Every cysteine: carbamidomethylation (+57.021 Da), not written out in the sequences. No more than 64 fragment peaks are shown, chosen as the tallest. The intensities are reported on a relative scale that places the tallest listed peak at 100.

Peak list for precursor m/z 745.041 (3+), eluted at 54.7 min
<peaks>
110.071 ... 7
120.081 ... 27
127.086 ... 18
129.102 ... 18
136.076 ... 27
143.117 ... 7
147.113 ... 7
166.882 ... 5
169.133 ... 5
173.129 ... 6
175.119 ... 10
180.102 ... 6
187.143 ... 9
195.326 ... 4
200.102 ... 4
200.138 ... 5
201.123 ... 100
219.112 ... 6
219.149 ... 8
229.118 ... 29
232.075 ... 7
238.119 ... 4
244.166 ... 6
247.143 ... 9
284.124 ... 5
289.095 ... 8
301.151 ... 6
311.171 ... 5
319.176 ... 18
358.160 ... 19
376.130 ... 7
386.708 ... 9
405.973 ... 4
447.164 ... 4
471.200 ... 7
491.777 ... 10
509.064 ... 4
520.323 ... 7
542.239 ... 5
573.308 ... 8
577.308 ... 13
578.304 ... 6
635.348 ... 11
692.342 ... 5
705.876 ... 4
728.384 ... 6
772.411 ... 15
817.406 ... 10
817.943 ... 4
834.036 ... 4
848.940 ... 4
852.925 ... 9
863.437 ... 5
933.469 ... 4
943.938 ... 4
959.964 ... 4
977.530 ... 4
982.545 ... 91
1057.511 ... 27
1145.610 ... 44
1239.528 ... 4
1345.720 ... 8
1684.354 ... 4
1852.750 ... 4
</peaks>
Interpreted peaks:
ion	m/z
y1	175.119
y4	520.323
y5	635.348
y6	772.411
y6^2	386.708
y8	982.545
y8^2	491.777
y9	1145.610
y9^2	573.308
y11	1345.720
y13^2	817.406
y14^2	852.925
b2	229.118
b3	358.160
y12-H2O^2	728.384
a2	201.123
internal-VF-CO	219.149
internal-AC	232.075
internal-VF	247.143
internal-CQ	289.095
internal-EK[+43.0058]	301.151
internal-CQS	376.130
internal-ACQS	447.164
H immonium	110.071
F immonium	120.081
Y immonium	136.076
Peptide call: DIEK[+43.0058]ACQSIYPLHDVFVR (confidence 75%); [+43.0058]-DIEKACQSIYPLHDVFVR (confidence 25%)
From protein: Small ribosomal subunit protein eS1 (RPS3A, P61247)
Neutral mass: 2232.101 Da

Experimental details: The sample was obtained from Homo sapiens. Sample conditions: clinical group: histologically normal; time: adult; material: CD4+ T cells; extract: SDS-PAGE gel protein fractionation; method: gel fractionation, LTQ Orbitrap Velos; fraction: 12. Enzyme: trypsin. MS2 fragmentation method: HCD.